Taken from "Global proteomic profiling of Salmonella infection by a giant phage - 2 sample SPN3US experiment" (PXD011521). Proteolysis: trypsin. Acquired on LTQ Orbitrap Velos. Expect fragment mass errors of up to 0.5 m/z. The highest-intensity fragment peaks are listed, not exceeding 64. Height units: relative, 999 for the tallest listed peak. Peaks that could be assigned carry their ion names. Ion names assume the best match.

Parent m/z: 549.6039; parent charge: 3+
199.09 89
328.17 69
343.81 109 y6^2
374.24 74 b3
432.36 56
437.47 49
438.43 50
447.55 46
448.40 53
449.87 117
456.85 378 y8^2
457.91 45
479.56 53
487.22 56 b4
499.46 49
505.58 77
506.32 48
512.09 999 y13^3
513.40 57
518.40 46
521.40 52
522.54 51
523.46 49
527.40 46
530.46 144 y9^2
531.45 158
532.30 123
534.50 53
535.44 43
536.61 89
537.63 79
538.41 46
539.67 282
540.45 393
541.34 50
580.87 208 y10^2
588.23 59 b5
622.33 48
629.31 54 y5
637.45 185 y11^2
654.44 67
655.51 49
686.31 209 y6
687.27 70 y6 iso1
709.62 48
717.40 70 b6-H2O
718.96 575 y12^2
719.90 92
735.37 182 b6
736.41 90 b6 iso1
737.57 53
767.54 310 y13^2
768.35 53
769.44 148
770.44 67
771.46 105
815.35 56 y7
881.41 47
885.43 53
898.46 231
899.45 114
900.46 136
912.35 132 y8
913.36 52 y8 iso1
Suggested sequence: LPYITFPEGSEEHK
Confidence: confident
PTMs: none
Chemical formula: C76H111N17O24
Theoretical neutral mass: 1645.7988 Da
Mass error: -5.4 ppm
Explained intensity: 52%
Bond coverage: 9 of 13
Precursor neutral mass: 1645.790 Da